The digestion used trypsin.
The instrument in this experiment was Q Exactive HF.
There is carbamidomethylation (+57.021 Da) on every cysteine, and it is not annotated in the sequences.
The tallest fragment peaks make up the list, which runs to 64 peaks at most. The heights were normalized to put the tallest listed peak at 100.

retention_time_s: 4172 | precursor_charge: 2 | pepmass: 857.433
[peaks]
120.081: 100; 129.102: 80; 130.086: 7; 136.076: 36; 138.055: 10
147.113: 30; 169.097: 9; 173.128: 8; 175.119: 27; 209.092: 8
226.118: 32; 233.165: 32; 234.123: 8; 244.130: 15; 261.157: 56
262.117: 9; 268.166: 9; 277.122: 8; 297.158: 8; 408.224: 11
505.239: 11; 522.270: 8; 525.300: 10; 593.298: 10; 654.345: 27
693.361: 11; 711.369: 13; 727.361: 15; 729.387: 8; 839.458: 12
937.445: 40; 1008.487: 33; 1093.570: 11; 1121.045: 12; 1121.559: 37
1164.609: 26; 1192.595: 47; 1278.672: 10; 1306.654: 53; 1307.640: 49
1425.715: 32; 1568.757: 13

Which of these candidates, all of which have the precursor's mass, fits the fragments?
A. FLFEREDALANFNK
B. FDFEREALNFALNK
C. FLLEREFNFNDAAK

Choice A (FLFEREDALANFNK).

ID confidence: 99%
Assignments:
- Imm-F, 120.08
- y1-H2O, 129.10
- b2, 261.16
- b11, 1306.65
- b10, 1192.60
- b7, 937.45
- b9, 1121.56
- b8, 1008.49
- a2, 233.17
- y1, 147.11
- a10, 1164.61
- y2-NH3, 244.13
- b12^2+, 727.36
- a9, 1093.57
- y4-NH3, 505.24
- b3, 408.22
- b5, 693.36
- y5, 593.30
- int. NF, 262.12
- y4, 522.27
- int. NF-CO, 234.12
- y1-NH3, 130.09